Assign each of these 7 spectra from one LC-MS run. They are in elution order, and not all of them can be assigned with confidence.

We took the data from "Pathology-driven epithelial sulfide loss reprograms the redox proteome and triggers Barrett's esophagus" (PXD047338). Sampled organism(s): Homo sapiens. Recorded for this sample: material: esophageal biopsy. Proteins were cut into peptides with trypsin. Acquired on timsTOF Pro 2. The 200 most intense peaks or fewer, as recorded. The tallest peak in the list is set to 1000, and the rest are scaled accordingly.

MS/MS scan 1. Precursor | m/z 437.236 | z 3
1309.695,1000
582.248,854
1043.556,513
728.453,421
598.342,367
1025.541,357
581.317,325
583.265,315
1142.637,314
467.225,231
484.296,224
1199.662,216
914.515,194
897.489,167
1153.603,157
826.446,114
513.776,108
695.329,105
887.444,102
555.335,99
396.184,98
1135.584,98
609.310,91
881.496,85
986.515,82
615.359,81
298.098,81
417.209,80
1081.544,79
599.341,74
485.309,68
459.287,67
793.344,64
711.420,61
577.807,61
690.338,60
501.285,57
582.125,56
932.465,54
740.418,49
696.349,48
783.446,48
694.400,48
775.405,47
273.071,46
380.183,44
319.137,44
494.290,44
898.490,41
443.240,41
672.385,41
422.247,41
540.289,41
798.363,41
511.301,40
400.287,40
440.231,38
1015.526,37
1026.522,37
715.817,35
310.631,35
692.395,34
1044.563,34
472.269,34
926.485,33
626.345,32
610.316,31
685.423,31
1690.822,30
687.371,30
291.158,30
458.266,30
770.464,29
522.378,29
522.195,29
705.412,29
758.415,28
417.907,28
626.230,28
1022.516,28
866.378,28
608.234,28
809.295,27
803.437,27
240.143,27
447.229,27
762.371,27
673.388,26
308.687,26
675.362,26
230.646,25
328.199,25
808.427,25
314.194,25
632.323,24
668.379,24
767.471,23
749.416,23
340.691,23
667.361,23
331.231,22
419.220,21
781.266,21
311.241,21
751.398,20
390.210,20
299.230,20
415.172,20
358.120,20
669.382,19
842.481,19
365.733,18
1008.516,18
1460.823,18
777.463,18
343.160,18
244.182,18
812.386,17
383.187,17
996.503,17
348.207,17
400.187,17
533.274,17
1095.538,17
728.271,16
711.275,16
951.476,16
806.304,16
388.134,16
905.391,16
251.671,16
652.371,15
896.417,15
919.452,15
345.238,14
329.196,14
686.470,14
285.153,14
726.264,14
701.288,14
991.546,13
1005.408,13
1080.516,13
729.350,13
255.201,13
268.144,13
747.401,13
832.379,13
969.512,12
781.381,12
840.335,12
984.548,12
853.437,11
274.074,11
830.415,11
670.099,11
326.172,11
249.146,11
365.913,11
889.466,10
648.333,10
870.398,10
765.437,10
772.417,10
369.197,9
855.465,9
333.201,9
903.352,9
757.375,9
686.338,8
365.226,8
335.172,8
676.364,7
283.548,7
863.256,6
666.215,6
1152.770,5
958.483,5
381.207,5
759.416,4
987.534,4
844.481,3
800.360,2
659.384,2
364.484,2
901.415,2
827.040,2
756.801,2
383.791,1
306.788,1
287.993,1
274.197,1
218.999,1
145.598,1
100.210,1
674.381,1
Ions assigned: none made
Assignment: unknown

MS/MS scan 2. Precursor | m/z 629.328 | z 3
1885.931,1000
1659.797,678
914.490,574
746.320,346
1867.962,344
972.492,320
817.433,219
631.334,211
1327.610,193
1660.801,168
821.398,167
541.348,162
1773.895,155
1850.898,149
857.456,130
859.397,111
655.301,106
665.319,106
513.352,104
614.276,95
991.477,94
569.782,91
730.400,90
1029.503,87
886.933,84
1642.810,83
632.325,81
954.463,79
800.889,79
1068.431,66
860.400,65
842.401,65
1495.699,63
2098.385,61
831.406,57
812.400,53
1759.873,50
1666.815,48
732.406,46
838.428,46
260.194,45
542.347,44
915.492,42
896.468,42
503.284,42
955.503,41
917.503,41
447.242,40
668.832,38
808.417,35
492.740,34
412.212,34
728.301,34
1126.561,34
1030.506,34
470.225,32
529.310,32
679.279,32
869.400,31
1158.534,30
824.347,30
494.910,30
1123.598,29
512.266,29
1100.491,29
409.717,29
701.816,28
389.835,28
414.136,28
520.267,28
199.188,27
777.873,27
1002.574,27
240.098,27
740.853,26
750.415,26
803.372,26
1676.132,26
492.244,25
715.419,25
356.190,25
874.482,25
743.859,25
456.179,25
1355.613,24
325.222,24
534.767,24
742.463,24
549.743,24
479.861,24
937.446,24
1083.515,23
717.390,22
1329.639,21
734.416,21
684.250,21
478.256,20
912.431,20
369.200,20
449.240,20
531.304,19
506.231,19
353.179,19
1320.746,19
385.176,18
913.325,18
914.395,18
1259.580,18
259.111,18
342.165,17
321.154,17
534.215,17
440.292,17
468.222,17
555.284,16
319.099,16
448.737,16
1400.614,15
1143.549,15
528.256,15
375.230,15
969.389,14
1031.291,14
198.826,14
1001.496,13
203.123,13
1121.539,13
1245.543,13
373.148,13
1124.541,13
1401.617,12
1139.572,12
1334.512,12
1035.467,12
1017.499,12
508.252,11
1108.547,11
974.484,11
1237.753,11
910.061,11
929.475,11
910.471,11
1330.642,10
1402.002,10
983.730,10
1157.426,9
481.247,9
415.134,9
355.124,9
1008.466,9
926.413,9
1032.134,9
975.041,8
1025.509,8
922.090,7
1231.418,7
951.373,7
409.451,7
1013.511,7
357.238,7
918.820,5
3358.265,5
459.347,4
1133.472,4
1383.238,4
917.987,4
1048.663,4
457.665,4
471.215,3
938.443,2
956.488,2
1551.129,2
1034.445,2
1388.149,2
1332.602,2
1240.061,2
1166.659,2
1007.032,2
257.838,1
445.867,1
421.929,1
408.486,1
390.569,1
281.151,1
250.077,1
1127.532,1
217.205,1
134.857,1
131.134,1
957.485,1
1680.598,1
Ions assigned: 260.194 y2 +IK, 503.284 y4 +QD, 631.334 y5 +Q, 730.400 y6 +V, 817.433 y7 +S, 914.490 y8 +P, 1029.503 y9 +D, 1143.549 y10 +N, 1659.797 y14, 886.933 y15^2 +I, 440.292 b4, 541.348 b5 +T, 857.456 b7 +W(+15.99)N, 972.492 b8 +D, 896.468 y8-H2O, 448.737 y8-H2O^2, 449.240 y8-NH3^2, 1327.610 y11-H2O, 821.398 y14-H2O^2, 954.463 b8-H2O, 569.782 b10-H2O^2, 356.190 internal VQQ, 412.212 internal PSVQ, 471.215 internal VQQD, 655.301 internal PSVQQD, 542.347 b5+i, 915.492 y8+i, 1030.506 y9+i, 1660.801 y14+i
Assignment: LIGRTW(+15.99)NDPSVQQDIK
ID confidence: fair, 65%

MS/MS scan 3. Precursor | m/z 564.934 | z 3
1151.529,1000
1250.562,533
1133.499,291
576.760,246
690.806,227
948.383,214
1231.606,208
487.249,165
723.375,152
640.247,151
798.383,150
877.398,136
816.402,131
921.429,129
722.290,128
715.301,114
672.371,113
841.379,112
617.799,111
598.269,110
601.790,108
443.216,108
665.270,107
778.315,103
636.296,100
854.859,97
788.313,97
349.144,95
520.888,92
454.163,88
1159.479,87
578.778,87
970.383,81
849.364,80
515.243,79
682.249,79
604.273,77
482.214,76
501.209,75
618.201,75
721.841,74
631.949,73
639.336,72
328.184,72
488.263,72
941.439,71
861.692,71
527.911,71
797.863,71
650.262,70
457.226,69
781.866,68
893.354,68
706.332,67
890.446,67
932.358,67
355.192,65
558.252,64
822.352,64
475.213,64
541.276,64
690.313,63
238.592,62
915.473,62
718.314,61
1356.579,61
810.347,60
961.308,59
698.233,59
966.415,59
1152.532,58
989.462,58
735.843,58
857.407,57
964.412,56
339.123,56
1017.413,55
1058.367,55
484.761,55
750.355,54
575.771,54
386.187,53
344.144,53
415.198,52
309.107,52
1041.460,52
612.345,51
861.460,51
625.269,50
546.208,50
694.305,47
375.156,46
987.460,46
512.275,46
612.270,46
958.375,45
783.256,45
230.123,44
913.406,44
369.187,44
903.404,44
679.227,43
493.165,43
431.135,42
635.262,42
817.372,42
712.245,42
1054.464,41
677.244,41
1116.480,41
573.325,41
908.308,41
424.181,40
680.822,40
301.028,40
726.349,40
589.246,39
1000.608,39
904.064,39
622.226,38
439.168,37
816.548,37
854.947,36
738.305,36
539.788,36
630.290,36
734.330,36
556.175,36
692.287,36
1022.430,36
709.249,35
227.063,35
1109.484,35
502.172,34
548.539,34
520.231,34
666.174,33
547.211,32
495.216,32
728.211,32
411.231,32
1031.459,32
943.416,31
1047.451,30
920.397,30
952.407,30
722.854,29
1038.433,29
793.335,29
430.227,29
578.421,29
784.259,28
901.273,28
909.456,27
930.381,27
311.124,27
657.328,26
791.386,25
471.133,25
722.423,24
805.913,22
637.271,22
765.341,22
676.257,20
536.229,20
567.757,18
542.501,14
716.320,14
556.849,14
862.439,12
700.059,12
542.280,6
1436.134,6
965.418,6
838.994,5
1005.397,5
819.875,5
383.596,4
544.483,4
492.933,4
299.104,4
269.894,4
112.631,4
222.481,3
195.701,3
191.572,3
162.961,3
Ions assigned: 430.227 y4, 487.249 y5 +G, 816.402 y8 +SLE, 915.473 y9 +V, 1054.464 y10 +D(+23.96), 1151.529 y11 +P, 1250.562 y12 +V, 690.313 y13^2 +E, 443.216 b4, 639.336 b6 +VP, 778.315 b7 +D(+23.96), 877.398 b8 +V, 964.412 b9 +S, 598.269 y6-H2O, 798.383 y8-H2O, 1133.499 y11-H2O, 328.184 internal VEV, 344.144 internal DVE, 536.229 internal PD(+23.96)VSL, 665.270 internal PD(+23.96)VSLE, 965.418 b9+i, 1152.532 y11+i
Assignment: VDVEVPDVSLEGPEGK with an aluminium ion in place of three protons (+23.958 Da); the site is not settled
ID confidence: good, 90%

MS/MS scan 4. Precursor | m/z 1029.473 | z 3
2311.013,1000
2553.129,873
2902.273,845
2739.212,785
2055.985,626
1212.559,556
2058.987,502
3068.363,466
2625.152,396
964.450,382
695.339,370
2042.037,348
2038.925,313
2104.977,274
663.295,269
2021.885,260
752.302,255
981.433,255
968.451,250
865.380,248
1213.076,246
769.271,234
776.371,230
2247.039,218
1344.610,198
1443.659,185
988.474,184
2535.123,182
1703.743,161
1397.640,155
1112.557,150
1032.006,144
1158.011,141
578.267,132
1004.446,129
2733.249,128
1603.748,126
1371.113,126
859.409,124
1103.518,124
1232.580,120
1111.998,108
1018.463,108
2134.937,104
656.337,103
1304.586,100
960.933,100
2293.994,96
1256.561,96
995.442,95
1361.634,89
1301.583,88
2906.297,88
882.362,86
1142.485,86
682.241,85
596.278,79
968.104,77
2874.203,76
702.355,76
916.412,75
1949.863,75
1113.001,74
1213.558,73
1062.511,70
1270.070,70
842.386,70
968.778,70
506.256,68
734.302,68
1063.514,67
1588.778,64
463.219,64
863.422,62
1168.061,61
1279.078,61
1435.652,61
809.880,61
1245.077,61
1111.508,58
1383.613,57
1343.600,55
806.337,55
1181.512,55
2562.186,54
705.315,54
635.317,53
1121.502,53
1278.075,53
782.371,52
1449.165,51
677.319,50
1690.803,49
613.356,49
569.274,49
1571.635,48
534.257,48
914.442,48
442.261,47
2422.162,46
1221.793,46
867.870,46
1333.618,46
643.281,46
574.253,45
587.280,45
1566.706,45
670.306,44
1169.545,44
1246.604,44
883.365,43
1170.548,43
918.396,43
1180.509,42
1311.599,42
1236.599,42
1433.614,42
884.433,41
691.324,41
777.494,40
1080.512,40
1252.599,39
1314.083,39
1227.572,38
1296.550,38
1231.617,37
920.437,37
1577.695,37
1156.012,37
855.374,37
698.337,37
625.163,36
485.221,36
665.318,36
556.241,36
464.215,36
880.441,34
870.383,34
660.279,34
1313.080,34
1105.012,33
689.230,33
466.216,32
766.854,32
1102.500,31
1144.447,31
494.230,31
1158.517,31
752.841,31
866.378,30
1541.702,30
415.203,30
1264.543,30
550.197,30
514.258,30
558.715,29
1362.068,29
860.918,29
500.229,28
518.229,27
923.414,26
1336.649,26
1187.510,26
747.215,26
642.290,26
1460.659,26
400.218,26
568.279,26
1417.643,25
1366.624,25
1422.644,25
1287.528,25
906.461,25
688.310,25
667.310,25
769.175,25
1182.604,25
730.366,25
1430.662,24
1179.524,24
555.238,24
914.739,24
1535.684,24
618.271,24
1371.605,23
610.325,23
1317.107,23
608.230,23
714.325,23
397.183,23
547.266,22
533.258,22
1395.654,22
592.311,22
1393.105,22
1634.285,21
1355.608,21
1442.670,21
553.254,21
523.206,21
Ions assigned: 518.229 y4, 752.302 y6 +SM(+15.99), 865.380 y7 +L, 964.450 y8 +V, 1366.624 y12, 2311.013 y20, 1156.012 y20^2, 1212.559 y21^2 +L, 2553.129 y22 +E, 2739.212 y24 +DA, 2902.273 y25 +Y, 968.104 y25^3, 463.219 b4, 534.257 b5 +A, 663.295 b6 +E, 776.371 b7 +L, 863.422 b8 +S, 1383.613 b12, 918.396 b16^2, 1111.508 b20^2, 1168.061 b21^2 +L, 2422.162 b22 +S, 500.229 y4-H2O, 734.302 y6-H2O, 1435.652 y13-H2O, 1103.518 y19-H2O^2, 2247.039 y20-CH4SO, 2293.994 y20-NH3, 2535.123 y22-H2O, 1264.543 b11-H2O, 1703.743 b15-NH3, 2104.977 b19-H2O, 1102.500 b20-H2O^2, 1333.618 b24-H2O^2, 1355.608 a12, 866.378 y7+i
Assignment: ALYDAELSQM(+31.99)QTHISDTSVVLSM(+15.99)DNNR
ID confidence: speculative, 35%

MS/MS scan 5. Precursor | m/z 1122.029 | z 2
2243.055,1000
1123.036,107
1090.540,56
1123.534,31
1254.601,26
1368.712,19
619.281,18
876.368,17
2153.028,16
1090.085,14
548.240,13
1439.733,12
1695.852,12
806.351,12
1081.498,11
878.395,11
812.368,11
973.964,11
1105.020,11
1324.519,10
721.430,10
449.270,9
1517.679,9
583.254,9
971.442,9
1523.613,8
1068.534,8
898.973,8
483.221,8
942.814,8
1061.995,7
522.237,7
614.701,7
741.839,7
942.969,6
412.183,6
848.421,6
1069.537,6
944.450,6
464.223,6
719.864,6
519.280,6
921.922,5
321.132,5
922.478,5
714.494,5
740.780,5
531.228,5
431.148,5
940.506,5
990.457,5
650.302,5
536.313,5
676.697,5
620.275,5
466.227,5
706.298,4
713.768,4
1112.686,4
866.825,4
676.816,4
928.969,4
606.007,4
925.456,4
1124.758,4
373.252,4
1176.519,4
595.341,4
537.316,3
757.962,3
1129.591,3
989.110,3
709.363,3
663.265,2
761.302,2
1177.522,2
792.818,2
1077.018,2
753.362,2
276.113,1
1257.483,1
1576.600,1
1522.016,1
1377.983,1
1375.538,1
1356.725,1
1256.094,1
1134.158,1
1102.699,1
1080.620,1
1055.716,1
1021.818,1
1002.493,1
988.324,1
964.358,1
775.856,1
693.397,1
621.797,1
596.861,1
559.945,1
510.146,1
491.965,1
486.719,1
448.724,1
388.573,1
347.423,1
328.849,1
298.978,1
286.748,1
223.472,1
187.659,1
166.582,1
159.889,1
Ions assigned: 373.252 y3 +VVR, 536.313 y4 +Y, 721.430 y6 +KG, 1068.534 y8 +EW(+31.99), 1254.601 y10 +GE, 719.864 y12^2 +AL, 1695.852 y15 +AAD, 848.421 y15^2, 548.240 b5, 619.281 b6 +A, 876.368 b9 +ADA, 922.478 y7-NH3, 925.456 b10-CH4SO, 971.442 b10-H2O, 2243.055 p, 537.316 y4+i, 1069.537 y8+i
Assignment: M(+15.99)ATEVAADALGEEW(+31.99)KGYVVR
ID confidence: speculative, 35%

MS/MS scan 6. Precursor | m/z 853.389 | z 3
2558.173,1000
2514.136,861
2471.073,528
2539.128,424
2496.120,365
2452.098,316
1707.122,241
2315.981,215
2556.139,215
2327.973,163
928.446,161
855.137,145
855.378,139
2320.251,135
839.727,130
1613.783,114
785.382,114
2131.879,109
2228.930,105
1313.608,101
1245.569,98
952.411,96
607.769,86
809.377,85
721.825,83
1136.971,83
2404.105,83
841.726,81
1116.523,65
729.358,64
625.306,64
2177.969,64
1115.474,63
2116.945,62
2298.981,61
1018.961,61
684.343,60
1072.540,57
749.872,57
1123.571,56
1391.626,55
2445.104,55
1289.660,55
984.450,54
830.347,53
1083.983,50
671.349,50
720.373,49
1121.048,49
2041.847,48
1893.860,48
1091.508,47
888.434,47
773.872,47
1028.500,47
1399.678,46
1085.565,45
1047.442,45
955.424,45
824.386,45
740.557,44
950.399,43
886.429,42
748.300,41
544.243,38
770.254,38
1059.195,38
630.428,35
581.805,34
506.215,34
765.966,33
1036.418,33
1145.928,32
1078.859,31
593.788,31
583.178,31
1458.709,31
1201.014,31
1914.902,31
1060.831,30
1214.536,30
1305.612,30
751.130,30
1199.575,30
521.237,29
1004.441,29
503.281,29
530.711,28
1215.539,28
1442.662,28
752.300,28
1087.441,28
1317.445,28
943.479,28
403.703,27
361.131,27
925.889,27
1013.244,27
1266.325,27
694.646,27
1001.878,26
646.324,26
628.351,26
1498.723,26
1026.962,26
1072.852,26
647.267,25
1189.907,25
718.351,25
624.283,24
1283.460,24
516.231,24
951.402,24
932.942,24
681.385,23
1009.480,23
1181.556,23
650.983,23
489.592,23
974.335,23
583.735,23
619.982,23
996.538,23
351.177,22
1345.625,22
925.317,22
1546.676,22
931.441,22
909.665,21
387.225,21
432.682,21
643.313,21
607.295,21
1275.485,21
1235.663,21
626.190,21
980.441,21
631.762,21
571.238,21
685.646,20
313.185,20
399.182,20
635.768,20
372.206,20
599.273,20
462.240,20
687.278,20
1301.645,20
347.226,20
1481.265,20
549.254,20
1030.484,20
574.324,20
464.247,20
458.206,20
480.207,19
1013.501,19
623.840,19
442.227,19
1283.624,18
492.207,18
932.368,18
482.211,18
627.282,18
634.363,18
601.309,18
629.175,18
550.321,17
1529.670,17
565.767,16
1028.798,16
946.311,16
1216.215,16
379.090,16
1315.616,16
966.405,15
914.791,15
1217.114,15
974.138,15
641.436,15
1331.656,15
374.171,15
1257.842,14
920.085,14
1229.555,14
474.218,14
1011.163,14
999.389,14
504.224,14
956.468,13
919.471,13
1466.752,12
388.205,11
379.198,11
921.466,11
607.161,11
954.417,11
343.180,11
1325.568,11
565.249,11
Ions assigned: 928.446 y8, 1116.523 y10 +ST, 1245.569 y11 +E, 2445.104 y22, 671.349 b6, 952.411 b9 +GAE(+23.96), 1115.474 b10 +Y, 1214.536 b11 +V, 607.769 b11^2, 1313.608 b12 +V, 1442.662 b13 +E, 721.825 b13^2, 1529.670 b14 +S, 2298.981 y21-H2O, 2558.173 p, 1215.539 b11+i
Assignment: IKWGDAGAEYVVESTGVFTTM(+15.99)EK + an aluminium ion in place of three protons (+23.958 Da) (site open)
ID confidence: tentative, 40%

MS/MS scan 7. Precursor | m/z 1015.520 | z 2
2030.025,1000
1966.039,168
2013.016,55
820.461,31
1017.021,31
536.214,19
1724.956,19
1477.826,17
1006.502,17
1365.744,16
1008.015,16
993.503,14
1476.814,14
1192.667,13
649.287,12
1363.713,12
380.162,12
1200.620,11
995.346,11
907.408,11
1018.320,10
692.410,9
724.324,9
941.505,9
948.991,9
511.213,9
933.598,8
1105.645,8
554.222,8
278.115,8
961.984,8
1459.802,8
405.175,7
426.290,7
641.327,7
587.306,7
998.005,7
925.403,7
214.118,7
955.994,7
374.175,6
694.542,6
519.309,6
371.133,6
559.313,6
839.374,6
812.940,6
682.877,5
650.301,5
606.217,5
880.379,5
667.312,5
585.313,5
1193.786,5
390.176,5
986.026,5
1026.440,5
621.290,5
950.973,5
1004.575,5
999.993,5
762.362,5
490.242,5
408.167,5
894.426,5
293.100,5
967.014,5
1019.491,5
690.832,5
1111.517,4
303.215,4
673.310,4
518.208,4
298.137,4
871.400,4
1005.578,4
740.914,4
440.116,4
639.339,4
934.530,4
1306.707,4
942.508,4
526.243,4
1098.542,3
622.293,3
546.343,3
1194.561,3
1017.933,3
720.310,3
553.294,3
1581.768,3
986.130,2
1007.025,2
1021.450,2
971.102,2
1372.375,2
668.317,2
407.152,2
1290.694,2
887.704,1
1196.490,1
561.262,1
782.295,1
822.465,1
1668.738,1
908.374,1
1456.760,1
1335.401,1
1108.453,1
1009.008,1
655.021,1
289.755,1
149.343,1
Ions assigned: 303.215 y2 +KR, 692.410 y5 +ELF, 820.461 y6 +Q, 1004.575 y8 +AI, 1105.645 y9 +T, 1192.667 y10 +S, 1306.707 y11 +N, 1363.713 y12 +G, 1476.814 y13 +I, 1724.956 y15 +TF, 407.152 b4, 554.222 b5 +F, 667.312 b6 +I, 724.324 b7 +G, 925.403 b9 +NS, 1026.440 b10 +T, 546.343 y4-NH3, 1459.802 y13-NH3, 941.505 y17-NH3^2, 536.214 b5-H2O, 907.408 b9-H2O, 908.374 b9-NH3, 278.115 a3, 1006.502 p-H2O^2, 1007.025 p-NH3^2, 2030.025 p, 668.317 b6+i, 1005.578 y8+i, 1477.826 y13+i
Assignment: MSSTFIGNSTAIQELFKR
ID confidence: tentative, 55%
Alternatives: M(+15.99)SATFIGNSTAIQELFKR (speculative, 25%); M(+15.99)ASTFIGNSTAIQELFKR (speculative, 5%)
More than one sequence is compatible with the scan.